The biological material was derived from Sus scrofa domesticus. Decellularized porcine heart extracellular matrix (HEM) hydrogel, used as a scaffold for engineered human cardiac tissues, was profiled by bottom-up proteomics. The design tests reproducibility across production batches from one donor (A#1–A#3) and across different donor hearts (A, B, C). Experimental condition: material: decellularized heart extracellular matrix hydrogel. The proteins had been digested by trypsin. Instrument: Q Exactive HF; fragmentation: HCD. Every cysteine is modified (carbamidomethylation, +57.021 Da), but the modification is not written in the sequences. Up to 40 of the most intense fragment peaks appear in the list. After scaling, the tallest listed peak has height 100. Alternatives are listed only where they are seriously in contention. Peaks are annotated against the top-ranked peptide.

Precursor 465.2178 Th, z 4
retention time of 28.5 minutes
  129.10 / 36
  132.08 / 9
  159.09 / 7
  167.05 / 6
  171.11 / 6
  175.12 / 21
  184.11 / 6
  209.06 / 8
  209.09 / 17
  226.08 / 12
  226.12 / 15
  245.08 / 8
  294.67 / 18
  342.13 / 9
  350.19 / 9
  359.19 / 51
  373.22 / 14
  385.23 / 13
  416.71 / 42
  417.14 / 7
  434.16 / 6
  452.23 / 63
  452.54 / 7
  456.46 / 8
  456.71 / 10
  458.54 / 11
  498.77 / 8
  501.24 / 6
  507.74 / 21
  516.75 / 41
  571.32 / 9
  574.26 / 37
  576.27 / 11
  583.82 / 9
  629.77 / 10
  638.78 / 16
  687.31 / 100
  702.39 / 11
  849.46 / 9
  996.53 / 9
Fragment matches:
159.09 → Imm-W
175.12 → y1
226.08 → b2-NH3
245.08 → internal ED
294.67 → y4²⁺
342.13 → internal PED
350.19 → y5-H2O²⁺
359.19 → y5²⁺
385.23 → y3-NH3
416.71 → y6²⁺
452.23 → y7²⁺
458.54 → y11³⁺
501.24 → y12³⁺
507.74 → y8-H2O²⁺
516.75 → y8²⁺
571.32 → y4-NH3
574.26 → y9²⁺
629.77 → y10-H2O²⁺
638.78 → y10²⁺
687.31 → y11²⁺
Sequence: NQNKPEDEADEWARR [0.99]
PTMs: none | Elemental formula: C76H116N26O29 | Monoisotopic mass: 1856.8402 Da | Mass error: +1.0 ppm | Bond coverage: 10 of 14 | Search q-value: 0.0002 | Precursor neutral mass: 1856.842 Da
Likely co-fragmented peptide: KVAVFFSNKPTR, 3+, precursor 465.27. Ions: y3 373.22, y6 702.39, y7 849.46, y8 996.53